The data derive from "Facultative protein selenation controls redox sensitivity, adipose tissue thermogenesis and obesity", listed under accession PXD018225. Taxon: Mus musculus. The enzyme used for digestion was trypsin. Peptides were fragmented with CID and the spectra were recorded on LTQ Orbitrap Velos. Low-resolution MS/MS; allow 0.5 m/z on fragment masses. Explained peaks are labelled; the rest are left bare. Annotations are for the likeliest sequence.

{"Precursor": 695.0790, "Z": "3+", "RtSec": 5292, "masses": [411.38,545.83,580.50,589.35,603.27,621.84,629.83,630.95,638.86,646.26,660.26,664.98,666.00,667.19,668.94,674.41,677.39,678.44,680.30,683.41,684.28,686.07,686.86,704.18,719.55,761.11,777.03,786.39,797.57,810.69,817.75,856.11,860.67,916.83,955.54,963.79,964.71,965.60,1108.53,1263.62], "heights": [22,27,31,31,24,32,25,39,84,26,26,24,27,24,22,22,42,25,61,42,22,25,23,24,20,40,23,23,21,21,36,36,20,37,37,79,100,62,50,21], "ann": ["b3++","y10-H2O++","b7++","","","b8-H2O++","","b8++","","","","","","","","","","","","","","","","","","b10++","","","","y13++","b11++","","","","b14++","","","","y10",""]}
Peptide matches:
- [+229.1629]-AYK[+229.1629]PGALTFLLSMGR | 0.99
Molecular formula: C91[13C]8H161N21[15N]2O23S
Calculated monoisotopic mass: 2082.2065 Da
Precursor mass error: +4.1 ppm
Matched intensity: 24%
Bonds covered: 8 of 14
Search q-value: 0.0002
Source protein: Ferroptosis suppressor protein 1 (Aifm2, Q8BUE4)
Protein positions: 320-334
Neutral mass: 2082.215 Da
Order taken from the database: A1-Y2, P4-G5, A6-L7, F9-L10, S12-G14